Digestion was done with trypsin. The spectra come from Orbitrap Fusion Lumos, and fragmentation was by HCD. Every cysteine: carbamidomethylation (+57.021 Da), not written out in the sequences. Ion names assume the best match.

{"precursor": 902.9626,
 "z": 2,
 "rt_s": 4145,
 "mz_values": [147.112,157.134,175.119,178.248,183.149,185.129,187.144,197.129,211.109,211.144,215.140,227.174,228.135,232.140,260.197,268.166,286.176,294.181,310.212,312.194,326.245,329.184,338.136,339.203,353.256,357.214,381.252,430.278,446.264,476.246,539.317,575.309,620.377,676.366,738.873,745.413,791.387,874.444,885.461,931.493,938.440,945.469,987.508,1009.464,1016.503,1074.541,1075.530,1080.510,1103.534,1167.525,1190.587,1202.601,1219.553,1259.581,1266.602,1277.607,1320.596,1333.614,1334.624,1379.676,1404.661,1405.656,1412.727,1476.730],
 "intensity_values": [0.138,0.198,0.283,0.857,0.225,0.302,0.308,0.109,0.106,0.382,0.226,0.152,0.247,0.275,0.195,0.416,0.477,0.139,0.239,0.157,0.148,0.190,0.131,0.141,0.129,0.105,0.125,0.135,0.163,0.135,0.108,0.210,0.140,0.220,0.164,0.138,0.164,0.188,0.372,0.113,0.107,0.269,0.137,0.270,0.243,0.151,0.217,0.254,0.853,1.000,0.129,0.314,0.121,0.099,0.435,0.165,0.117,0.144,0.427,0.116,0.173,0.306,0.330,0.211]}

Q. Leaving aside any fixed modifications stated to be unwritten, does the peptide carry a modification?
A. Yes. Modification list: oxidation on M10.

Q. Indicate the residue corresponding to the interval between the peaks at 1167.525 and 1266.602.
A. The peaks are 99.077 apart, matching valine (V) with residue mass 99.068.

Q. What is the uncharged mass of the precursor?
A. Multiplying (m/z − 1.00728) by 2 gives a neutral mass of 1803.911 Da.

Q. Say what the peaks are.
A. y1 +R at 175.119; y4 +TEA at 476.246; y5 +V at 575.309; y6 +T at 676.366; y7 +D at 791.387; y8 +M[Oxidation] at 938.440; y9 +A at 1009.464; y10 +A at 1080.510; y11 +S at 1167.525; y12 +V at 1266.602; y13 +L at 1379.676; y14 +P at 1476.730; y14²⁺ at 738.873; b2 +LN at 228.135; b3 +T at 329.184; b5 +PL at 539.317; y9-CH4SO at 945.469; y10-CH4SO at 1016.503; y11-CH4SO at 1103.534; y12-CH4SO at 1202.601; b2-NH3 at 211.109; b6-H2O at 620.377; b14-H2O at 1412.727; internal TPL-H2O at 294.181; internal PLV at 310.212; internal TPL at 312.194

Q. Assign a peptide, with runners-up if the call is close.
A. LNTPLVSAAM[Oxidation]DTVTEAR, 0.99
Another precursor seems to contribute: ALTIAGSDSGGGAGIEADLK (2+, m/z 901.97): y1 at 147.112; b2 at 185.129; y2 at 260.197; b3 at 286.176; y4 at 446.264; y7 at 745.413; y11 at 987.508; y12 at 1074.541; y16 at 1404.661